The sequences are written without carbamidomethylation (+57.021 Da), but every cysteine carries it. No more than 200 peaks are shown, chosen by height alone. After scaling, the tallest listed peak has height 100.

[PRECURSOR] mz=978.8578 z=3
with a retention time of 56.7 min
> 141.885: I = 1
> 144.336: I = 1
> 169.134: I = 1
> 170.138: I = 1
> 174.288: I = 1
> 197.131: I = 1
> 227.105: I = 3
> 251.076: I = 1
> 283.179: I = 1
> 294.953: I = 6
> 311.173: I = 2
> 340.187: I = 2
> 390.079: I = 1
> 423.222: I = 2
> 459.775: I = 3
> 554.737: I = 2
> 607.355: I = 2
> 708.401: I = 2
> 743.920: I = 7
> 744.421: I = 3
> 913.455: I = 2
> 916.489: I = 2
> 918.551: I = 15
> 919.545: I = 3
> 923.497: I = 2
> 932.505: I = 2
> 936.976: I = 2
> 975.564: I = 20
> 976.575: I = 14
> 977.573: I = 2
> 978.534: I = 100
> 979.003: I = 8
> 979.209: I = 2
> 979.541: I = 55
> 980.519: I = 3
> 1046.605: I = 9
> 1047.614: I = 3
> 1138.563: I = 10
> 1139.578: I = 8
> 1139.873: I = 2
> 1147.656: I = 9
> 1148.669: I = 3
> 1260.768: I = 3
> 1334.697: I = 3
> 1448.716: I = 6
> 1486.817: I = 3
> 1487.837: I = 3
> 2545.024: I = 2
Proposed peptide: SESVLLHM(+15.99)PQPVNPELTAGPITGLVYR (90%)
PTMs: oxidation on M8 | Matched intensity: 38%
Fragment annotation: y5 = 607.36, y6 = 708.40, y8 = 918.55, y8²⁺ = 459.78, y9 = 975.56, y10 = 1046.61, y11 = 1147.66, y14 = 1486.82, y14²⁺ = 743.92, b8 = 913.46, b10 = 1138.56, b12 = 1334.70, b13 = 1448.72, b18²⁺ = 980.52, PV-CO internal = 169.13, PV internal = 197.13, PE internal = 227.11, PVN internal = 311.17, PEL internal = 340.19, y14²⁺ isotope = 744.42, y9 isotope = 976.58, y9 2nd isotope = 977.57, y10 isotope = 1047.61, y11 isotope = 1148.67

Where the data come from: Sample species: Homo sapiens. The peptides result from digestion with trypsin. Fragmentation: HCD.